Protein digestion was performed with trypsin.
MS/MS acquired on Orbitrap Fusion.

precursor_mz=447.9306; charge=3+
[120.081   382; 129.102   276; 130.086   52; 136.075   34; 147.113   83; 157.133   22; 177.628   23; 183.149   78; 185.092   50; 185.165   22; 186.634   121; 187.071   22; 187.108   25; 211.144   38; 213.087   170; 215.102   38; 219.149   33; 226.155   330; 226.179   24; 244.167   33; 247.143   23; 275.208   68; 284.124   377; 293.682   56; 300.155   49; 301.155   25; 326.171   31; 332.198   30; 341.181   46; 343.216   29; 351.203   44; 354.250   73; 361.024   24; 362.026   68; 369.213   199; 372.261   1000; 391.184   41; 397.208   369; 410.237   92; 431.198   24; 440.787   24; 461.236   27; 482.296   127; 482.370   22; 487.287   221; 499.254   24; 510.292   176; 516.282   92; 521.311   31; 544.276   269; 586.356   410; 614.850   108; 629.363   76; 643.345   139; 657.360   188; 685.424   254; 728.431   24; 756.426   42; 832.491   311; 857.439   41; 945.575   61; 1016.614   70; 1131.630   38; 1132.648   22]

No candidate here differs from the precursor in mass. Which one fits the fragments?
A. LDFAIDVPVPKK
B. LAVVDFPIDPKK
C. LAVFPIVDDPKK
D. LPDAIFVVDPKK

It's D: LPDAIFVVDPKK. How many b and y ions does each candidate match? 5 for A, 6 for B, 6 for C and 20 for D.

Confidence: 99%
Peak identities:
* 120.081 = Imm-F
* 129.102 = y1-H2O
* 130.086 = y1-NH3
* 147.113 = y1
* 183.149 = a2
* 185.092 = int(PD-CO)
* 186.634 = y3++
* 187.071 = int(DA)
* 187.108 = int(VD-CO)
* 211.144 = b2
* 213.087 = int(PD)
* 215.102 = int(VD)
* 219.149 = int(FV-CO)
* 226.155 = int(PK)
* 247.143 = int(FV)
* 275.208 = y2
* 284.124 = int(PDA)
* 293.682 = y5++
* 300.155 = int(DAI)
* 326.171 = b3
* 332.198 = int(AIF)
* 341.181 = int(DPK)
* 343.216 = y6++
* 354.250 = y3-H2O
* 369.213 = a4
* 372.261 = y3
* 397.208 = b4
* 410.237 = y11+++
* 461.236 = int(FVVD)
* 482.296 = a5
* 487.287 = y4
* 510.292 = b5
* 544.276 = int(PDAIF)
* 586.356 = y5
* 614.850 = y11++
* 629.363 = a6
* 643.345 = int(PDAIFV)
* 657.360 = b6
* 685.424 = y6
* 728.431 = a7
* 756.426 = b7
* 832.491 = y7
* 945.575 = y8
* 1016.614 = y9
* 1131.630 = y10